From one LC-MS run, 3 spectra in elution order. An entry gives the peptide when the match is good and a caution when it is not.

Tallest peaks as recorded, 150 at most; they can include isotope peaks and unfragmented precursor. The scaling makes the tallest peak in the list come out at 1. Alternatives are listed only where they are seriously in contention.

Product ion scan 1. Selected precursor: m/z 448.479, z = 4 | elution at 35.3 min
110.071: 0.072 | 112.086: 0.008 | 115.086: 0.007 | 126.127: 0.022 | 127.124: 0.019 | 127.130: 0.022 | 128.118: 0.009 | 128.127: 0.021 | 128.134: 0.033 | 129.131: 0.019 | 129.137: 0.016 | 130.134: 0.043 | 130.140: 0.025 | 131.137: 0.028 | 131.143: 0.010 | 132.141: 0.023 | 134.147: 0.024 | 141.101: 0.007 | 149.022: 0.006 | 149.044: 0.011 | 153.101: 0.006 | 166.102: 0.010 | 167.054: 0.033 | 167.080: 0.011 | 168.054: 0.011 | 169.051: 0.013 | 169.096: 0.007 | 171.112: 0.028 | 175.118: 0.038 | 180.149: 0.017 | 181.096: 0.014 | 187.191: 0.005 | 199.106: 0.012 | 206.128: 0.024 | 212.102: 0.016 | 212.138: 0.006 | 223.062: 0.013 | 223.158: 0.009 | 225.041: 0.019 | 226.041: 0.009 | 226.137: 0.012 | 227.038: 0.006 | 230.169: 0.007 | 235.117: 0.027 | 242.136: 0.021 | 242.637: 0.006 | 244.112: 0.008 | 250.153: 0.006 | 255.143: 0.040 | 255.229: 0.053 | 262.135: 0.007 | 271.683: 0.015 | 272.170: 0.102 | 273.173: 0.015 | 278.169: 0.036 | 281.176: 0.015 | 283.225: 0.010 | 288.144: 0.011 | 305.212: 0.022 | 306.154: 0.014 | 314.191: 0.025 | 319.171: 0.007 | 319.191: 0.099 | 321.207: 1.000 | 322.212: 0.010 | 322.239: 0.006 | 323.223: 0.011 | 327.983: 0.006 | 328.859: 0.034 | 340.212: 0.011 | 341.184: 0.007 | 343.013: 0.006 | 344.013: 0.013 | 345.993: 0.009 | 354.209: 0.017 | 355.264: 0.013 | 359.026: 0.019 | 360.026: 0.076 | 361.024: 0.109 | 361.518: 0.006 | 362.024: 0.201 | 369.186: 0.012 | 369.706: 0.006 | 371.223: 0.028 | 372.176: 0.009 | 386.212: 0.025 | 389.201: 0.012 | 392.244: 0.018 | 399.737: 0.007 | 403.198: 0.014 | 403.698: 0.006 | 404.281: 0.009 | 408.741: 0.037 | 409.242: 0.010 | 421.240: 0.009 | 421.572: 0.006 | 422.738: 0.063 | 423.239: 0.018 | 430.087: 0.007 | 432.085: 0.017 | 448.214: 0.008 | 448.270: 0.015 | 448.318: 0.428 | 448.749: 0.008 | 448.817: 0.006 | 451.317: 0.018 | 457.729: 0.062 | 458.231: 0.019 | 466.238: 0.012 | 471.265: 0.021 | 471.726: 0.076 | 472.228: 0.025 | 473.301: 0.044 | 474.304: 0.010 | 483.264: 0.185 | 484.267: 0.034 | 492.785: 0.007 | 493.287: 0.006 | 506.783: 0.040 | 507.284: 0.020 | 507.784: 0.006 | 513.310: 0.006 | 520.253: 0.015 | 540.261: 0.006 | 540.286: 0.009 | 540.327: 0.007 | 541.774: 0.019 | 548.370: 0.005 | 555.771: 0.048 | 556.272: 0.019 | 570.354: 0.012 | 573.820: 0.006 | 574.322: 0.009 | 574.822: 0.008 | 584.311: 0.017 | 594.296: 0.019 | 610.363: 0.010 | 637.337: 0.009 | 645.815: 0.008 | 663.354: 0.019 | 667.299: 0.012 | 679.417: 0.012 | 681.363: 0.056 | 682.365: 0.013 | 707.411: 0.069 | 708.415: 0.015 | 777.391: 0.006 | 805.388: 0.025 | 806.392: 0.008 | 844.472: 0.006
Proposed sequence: [TMTpro]-VS[Phospho]PHHPAPTPNPR, probability 0.98
Elemental formula: C70[13C]7H121N22[15N]2O23P | Explained intensity: 35% | Observed mass: 1789.887 Da
Assigned peaks:
* 483.264 = y4
* 272.170 = y2
* 471.726 = b5²⁺
* 110.071 = imm H
* 707.411 = b4-H3PO4
* 422.738 = b5-H3PO4²⁺
* 681.363 = y6
* 555.771 = b7²⁺
* 473.301 = b2-H3PO4
* 130.134 = reporter ion
* 506.783 = b7-H3PO4²⁺
* 255.143 = y2-NH3
* 175.118 = y1
* 484.267 = y4 isotope
* 128.134 = reporter ion
* 131.137 = reporter ion
* 472.228 = b5²⁺ isotope
* 805.388 = b4
* 386.212 = y3
* 130.140 = reporter ion
* 134.147 = reporter ion
* 132.141 = reporter ion
* 126.127 = reporter ion
* 305.212 = whole tag
* 127.130 = reporter ion
* 128.127 = reporter ion
* 471.265 = b6-H3PO4²⁺
* 242.136 = y4²⁺
* 507.284 = b7-H3PO4²⁺ isotope
* 663.354 = y6-H2O
* 129.131 = reporter ion
* 556.272 = b7²⁺ isotope
* 127.124 = reporter ion
* 423.239 = b5-H3PO4²⁺ isotope
* 584.311 = y5
* 354.209 = b4-H3PO4²⁺
* 129.137 = reporter ion
* 520.253 = b6²⁺
* 708.415 = b4-H3PO4 isotope
* 273.173 = y2 isotope
* 403.198 = b4²⁺
* 306.154 = int. HPA
* 682.365 = y6 isotope
* 570.354 = b3-H3PO4
* 466.238 = y4-NH3
* 369.186 = y3-NH3
* 474.304 = b2-H3PO4 isotope
* 131.143 = reporter ion
* 404.281 = b1
* 372.176 = int. PHH
* 645.815 = b9-H2O²⁺
* 112.086 = imm R-NH3
* 806.392 = b4 isotope
* 341.184 = y6²⁺
* 777.391 = a4
* 242.637 = y4²⁺ isotope
* 540.261 = int. PHHPA
* 507.784 = b7-H3PO4²⁺ 2nd isotope
* 403.698 = b4²⁺ isotope
* 844.472 = b5-H3PO4

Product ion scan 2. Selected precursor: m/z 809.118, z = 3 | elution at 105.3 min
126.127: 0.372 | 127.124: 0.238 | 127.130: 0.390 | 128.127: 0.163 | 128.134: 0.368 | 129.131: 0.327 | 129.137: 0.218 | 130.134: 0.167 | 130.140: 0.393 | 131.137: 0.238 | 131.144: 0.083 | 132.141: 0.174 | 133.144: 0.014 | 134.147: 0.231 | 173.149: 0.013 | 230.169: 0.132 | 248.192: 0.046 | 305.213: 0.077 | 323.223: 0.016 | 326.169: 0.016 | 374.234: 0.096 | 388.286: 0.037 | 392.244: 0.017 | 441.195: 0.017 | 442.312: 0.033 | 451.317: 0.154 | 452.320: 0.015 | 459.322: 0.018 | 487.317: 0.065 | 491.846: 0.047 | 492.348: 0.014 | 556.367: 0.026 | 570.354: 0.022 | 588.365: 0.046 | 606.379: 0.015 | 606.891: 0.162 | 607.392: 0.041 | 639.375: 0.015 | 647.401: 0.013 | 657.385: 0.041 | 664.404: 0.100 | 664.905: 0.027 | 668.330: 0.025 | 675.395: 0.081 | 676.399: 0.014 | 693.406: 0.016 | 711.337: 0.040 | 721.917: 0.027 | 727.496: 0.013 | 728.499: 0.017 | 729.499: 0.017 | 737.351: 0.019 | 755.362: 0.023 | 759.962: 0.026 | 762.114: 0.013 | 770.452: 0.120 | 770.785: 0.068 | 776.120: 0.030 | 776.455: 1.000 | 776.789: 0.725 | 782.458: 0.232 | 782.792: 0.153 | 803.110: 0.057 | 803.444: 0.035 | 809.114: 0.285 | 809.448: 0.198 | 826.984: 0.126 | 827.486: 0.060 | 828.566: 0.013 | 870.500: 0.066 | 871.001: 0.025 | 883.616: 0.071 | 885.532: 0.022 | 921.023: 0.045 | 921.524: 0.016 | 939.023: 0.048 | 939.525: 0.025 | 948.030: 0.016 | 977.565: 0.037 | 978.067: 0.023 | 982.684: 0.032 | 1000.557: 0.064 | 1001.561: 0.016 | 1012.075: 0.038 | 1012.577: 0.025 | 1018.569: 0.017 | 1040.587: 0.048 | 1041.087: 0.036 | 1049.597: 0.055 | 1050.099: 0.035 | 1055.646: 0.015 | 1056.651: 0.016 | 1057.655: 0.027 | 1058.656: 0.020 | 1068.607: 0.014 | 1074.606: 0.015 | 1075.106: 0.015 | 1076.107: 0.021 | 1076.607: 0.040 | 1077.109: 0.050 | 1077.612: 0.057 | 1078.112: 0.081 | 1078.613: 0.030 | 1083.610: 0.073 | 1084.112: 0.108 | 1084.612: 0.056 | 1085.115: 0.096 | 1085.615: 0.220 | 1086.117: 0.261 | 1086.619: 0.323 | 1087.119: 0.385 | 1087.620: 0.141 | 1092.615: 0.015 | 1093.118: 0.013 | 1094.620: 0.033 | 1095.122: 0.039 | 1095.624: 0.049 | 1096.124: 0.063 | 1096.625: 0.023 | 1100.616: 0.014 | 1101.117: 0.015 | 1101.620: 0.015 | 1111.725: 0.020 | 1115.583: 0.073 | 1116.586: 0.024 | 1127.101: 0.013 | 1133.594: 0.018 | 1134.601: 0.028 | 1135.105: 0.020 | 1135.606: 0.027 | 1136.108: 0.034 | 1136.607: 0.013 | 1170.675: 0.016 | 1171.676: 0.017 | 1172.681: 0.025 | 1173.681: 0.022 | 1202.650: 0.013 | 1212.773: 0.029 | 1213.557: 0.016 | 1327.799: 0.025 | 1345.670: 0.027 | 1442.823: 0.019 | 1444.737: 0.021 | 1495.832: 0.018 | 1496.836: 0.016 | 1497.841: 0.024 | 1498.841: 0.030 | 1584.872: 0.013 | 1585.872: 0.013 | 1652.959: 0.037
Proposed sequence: [TMTpro]-SLTS[Phospho]PLDDTEVK[TMTpro]K[TMTpro], probability 0.65; alternatively [TMTpro]-S[Phospho]LTSPLDDTEVK[TMTpro]K[TMTpro], probability 0.25; alternatively [TMTpro]-SLT[Phospho]SPLDDTEVK[TMTpro]K[TMTpro], probability 0.05
Positional isomers that this scan does not fully resolve.
Observed mass: 2424.332 Da
Assigned peaks for the first candidate:
* 776.455 = p-H3PO4³⁺
* 776.789 = p-H3PO4³⁺ isotope
* 130.140 = reporter ion
* 127.130 = reporter ion
* 126.127 = reporter ion
* 128.134 = reporter ion
* 129.131 = reporter ion
* 809.114 = p³⁺
* 131.137 = reporter ion
* 127.124 = reporter ion
* 134.147 = reporter ion
* 129.137 = reporter ion
* 809.448 = p³⁺ isotope
* 132.141 = reporter ion
* 130.134 = reporter ion
* 128.127 = reporter ion
* 606.891 = y5²⁺
* 451.317 = y1
* 826.984 = y9²⁺
* 664.404 = y6²⁺
* 131.144 = reporter ion
* 675.395 = b4-H3PO4
* 305.213 = whole tag
* 1115.583 = b8-H3PO4
* 883.616 = y2
* 487.317 = b2-H2O
* 1000.557 = b7-H3PO4
* 827.486 = y9²⁺ isotope
* 803.110 = p-H2O³⁺
* 939.023 = b12-H3PO4²⁺
* 491.846 = y3²⁺
* 588.365 = b3-H2O
* 607.392 = y5²⁺ isotope
* 1652.959 = y9
* 803.444 = p-H2O³⁺ isotope
* 442.312 = y2²⁺
* 982.684 = y3
* 1212.773 = y5
* 721.917 = y7²⁺
* 1345.670 = b10-H3PO4
* 664.905 = y6²⁺ isotope
* 556.367 = y4²⁺
* 1327.799 = y6
* 939.525 = b12-H3PO4²⁺ isotope
* 1116.586 = b8-H3PO4 isotope
* 755.362 = b4-H2O
* 885.532 = b6-H3PO4
* 1444.737 = b11-H3PO4
* 1111.725 = y4
* 1442.823 = y7
* 392.244 = b1
* 441.195 = int. PLDD
* 1001.561 = b7-H3PO4 isotope
* 1213.557 = b8
* 326.169 = int. PLD
* 606.379 = b3
* 452.320 = y1 isotope
* 676.399 = b4-H3PO4 isotope
* 133.144 = reporter ion
* 492.348 = y3²⁺ isotope

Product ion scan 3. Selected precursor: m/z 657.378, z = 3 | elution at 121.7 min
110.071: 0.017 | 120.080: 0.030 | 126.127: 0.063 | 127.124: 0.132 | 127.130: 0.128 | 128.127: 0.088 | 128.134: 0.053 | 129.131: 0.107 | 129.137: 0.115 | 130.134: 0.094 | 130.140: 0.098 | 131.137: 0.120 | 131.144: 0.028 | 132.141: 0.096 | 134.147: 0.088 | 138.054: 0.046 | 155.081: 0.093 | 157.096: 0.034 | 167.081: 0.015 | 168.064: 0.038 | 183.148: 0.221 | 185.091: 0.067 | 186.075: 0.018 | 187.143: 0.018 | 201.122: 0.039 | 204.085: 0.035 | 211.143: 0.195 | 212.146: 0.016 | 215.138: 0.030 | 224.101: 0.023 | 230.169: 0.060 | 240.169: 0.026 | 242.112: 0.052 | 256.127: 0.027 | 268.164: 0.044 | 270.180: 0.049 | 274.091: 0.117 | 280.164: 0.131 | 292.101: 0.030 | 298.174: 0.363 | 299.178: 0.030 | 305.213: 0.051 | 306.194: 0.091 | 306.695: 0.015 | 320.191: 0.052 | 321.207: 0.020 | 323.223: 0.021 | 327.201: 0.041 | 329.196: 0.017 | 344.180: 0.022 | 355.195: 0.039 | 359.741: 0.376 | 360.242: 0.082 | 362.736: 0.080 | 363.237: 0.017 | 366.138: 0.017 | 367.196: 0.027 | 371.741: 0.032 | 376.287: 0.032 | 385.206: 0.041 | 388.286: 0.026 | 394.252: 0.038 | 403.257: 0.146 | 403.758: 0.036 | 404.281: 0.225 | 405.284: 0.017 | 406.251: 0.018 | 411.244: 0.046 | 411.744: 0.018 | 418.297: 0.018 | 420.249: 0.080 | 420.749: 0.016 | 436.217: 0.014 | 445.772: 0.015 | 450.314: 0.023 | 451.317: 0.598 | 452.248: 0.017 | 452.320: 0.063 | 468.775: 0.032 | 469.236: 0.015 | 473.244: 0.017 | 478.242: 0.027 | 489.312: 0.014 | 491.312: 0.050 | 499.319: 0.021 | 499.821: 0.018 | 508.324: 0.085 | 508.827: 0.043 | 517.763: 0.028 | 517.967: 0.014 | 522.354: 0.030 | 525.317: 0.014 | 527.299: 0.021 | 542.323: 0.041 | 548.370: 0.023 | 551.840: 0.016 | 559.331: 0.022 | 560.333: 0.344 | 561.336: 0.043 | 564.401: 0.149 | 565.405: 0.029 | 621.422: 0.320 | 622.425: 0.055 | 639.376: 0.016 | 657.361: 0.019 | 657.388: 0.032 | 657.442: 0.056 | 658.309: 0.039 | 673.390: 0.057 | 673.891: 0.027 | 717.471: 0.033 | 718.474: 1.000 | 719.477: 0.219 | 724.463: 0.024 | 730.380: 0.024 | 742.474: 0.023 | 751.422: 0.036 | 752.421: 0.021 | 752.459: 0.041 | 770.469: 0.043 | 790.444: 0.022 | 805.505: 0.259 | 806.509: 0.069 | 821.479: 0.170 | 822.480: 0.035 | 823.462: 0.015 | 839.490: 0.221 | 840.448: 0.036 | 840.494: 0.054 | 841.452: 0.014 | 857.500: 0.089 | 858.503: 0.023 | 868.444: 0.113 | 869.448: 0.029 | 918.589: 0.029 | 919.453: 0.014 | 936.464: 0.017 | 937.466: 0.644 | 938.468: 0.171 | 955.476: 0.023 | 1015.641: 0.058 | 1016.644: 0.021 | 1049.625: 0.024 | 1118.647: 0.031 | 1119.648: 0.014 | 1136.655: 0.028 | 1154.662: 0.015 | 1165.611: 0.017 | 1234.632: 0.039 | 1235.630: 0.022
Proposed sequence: [TMTpro]-VSS[Phospho]PLSPLSPGIK[TMTpro], probability 0.98
Elemental formula: C74[13C]14H151N16[15N]4O27P | Explained intensity: 76% | Observed mass: 1969.112 Da
Assigned peaks:
* 718.474 = y4
* 937.466 = b6-H2O
* 451.317 = y1
* 359.741 = y4²⁺
* 298.174 = int. PLS
* 560.333 = b3-H3PO4
* 621.422 = y3
* 805.505 = y5
* 404.281 = b1
* 183.148 = int. PL-CO
* 719.477 = y4 isotope
* 211.143 = int. PL
* 938.468 = b6-H2O isotope
* 564.401 = y2
* 403.257 = y5²⁺
* 127.124 = reporter ion
* 280.164 = int. PLS-H2O
* 127.130 = reporter ion
* 131.137 = reporter ion
* 129.137 = reporter ion
* 868.444 = b5
* 129.131 = reporter ion
* 130.140 = reporter ion
* 132.141 = reporter ion
* 130.134 = reporter ion
* 155.081 = int. PG
* 857.500 = b6-H3PO4
* 134.147 = reporter ion
* 128.127 = reporter ion
* 508.324 = y7²⁺
* 360.242 = y4²⁺ isotope
* 806.509 = y5 isotope
* 185.091 = int. SP
* 452.320 = y1 isotope
* 126.127 = reporter ion
* 1015.641 = y7
* 622.425 = y3 isotope
* 128.134 = reporter ion
* 242.112 = int. SPG
* 305.213 = whole tag
* 491.312 = b2
* 268.164 = int. PGI
* 770.469 = b5-H3PO4
* 508.827 = y7²⁺ isotope
* 561.336 = b3-H3PO4 isotope
* 385.206 = int. SPLS
* 1234.632 = b9-H2O
* 355.195 = int. LSPG
* 201.122 = int. LS
* 394.252 = y5-H2O²⁺
* 403.758 = y5²⁺ isotope
* 840.448 = a5
* 157.096 = int. SP-CO
* 376.287 = a1
* 299.178 = int. PLS isotope
* 869.448 = b5 isotope
* 565.405 = y2 isotope
* 918.589 = y6
* 131.144 = reporter ion
* 858.503 = b6-H3PO4 isotope
* 224.101 = int. SPG-H2O
* 955.476 = b6
* 1235.630 = b9-H2O isotope
* 499.319 = y7-H2O²⁺
* 1016.644 = y7 isotope
* 499.821 = y7-H2O²⁺ isotope
* 452.248 = int. PLSPG
* 405.284 = b1 isotope
* 1165.611 = b8
* 551.840 = y8²⁺
* 212.146 = int. PL isotope
* 167.081 = int. SP-H2O
* 1154.662 = b9-H3PO4
* 841.452 = a5 isotope

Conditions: Recorded for this sample: fraction: 7. The protease here was trypsin. Peptide fragmentation: HCD.